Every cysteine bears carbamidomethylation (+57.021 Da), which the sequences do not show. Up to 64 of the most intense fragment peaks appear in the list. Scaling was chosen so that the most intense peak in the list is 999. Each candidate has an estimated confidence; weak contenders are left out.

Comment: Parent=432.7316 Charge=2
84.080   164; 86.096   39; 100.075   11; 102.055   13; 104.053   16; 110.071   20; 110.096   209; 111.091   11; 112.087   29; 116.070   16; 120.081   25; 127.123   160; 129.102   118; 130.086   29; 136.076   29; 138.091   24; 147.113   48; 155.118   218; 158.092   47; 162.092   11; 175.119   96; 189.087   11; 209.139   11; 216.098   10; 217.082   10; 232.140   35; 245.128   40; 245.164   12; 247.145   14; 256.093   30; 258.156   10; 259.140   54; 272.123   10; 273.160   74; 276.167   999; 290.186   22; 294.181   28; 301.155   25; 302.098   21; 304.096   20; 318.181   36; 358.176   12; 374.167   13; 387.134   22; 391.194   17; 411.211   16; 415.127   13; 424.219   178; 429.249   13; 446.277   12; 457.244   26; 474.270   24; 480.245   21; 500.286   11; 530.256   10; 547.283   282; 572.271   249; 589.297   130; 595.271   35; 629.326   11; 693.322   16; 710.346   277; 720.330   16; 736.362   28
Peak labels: y1 +R (175.119), y2 +T (276.167), y3 +D (391.194), y5 +GV (547.283), y6 +Y (710.346), b1 +[Delta:H(2)C(2)]-K (155.118), b2 +Y (318.181), b4 +GV (474.270), b5 +D (589.297), y1-NH3 (158.092), y2-H2O (258.156), y2-NH3 (259.140), y3-NH3 (374.167), y5-NH3 (530.256), y6-NH3 (693.322), b2-NH3 (301.155), b3-NH3 (358.176), b4-NH3 (457.244), b5-NH3 (572.271), a1 (127.123), a2 (290.186), a4 (446.277), precursor-NH3++ (424.219), internal DT-CO (189.087), internal DT (217.082), internal GVD (272.123), Imm-K-NH3 (84.080), Imm-R-NH3 (112.087), Imm-Y (136.076)
Likeliest peptide: [Delta:H(2)C(2)]-KYGVDTR, high
Calculated mass: 863.4501 Da
Error: -1.7 ppm
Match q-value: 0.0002
Neutral mass: 863.449 Da

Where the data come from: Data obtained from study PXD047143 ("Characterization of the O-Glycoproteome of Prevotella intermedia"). Sample: Prevotella intermedia ATCC 25611 = DSM 20706. Cells lysed and fractionated; SDS-PAGE into 12 gel segments, in-gel trypsin digestion; Dionex UHPLC with Orbitrap Fusion Lumos, FAIMS, HCD/CID/ETD/EThcD. The sample: strain: ATCC 25611. Protease: trypsin. Data were collected on Orbitrap Fusion Lumos.